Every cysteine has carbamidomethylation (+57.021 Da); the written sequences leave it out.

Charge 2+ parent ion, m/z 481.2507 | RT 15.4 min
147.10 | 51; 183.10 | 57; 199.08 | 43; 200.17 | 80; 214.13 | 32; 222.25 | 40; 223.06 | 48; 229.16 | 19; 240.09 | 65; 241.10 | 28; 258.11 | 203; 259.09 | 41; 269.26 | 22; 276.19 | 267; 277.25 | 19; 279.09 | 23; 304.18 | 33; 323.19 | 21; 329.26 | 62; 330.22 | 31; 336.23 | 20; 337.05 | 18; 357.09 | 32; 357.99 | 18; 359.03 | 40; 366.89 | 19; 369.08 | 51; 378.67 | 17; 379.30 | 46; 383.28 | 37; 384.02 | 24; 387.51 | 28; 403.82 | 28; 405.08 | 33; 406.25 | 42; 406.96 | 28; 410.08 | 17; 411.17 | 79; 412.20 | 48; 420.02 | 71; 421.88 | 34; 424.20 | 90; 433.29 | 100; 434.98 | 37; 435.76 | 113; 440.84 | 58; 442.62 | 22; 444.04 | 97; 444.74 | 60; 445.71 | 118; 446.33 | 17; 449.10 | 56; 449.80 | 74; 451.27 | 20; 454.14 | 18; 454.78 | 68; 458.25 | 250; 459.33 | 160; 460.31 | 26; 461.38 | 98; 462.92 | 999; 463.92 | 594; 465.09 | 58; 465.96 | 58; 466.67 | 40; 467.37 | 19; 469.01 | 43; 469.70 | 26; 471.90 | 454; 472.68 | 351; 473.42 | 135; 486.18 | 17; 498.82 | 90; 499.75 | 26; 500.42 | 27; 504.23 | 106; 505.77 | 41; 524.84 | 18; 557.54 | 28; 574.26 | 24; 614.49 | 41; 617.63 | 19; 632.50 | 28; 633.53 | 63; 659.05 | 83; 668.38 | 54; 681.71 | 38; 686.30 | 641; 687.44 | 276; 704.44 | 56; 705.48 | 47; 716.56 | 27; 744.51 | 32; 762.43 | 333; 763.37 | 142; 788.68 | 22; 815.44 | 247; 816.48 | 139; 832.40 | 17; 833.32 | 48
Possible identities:
1. TRAEVEEK (0.99)
Modifications: none; Formula: C39H68N12O16; Mass error: -0.8 ppm; Explained intensity: 32%; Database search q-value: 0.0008; Measured neutral mass: 960.487 Da; Residues whose order the peaks leave open: T1-R2, V5-E6
Labelled peaks: 686.30 b6; 471.90 p-18^2; 687.44 b6 iso1; 276.19 y2; 458.25 b4; 815.44 b7; 258.11 b2; 816.48 b7 iso1; 504.23 y4; 240.09 b2-18; 329.26 b3; 704.44 y6; 668.38 b6-18; 147.10 y1

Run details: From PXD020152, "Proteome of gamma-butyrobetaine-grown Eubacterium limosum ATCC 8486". The biological material was derived from Eubacterium limosum. Recorded for this sample: strain: ATCC 8486; genome: CP019962.1; material: cells; treatment: gamma-butyrobetaine as growth substrate; dose: 50 mM; medium: defined anaerobic low salt medium. The digest was prepared with trypsin. Tandem mass spectra were obtained on Orbitrap Fusion. MS2 resolution: low (0.5 m/z tolerance).